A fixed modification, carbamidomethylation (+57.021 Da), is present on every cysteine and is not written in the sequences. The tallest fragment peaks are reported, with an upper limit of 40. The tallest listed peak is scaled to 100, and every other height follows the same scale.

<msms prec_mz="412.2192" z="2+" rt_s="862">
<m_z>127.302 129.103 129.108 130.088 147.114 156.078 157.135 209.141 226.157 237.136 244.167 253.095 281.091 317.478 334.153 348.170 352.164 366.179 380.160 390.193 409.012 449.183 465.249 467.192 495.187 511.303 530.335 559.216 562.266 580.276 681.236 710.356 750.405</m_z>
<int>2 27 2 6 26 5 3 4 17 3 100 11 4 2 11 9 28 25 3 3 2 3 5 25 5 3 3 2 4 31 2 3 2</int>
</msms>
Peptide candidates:
  IDHVDPK | 0.98
Formula: C36H58N10O12; Share of listed intensity explained: 85%; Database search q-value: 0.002; Order not shown by the fragments: D2-H3
Peak annotations:
y(2)+ 244.167
b(5)+ 580.276
internal DHV 352.164
y(1)-H2O+ 129.103
y(1)+ 147.114
b(3)+ 366.179
internal DHVD 467.192
y(2)-H2O+ 226.157
internal DH 253.095
b(3)-H2O+ 348.170
y(1)-NH3+ 130.088
b(4)+ 465.249
b(5)-H2O+ 562.266
internal HV-CO 209.141
internal HV 237.136
y(6)+ 710.356

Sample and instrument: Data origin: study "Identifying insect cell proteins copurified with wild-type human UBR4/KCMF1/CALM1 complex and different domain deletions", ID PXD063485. This one is from Trichoplusia ni. Experimental condition: strain: High Five cells; material: purified recombinant human UBR4/KCMF1/CALM1 complex with copurified insect proteins; extract: HisTrap affinity and size-exclusion purification. The proteins underwent trypsin digestion. The peptide ions were fragmented by HCD; the mass spectrometer was Orbitrap Exploris 480.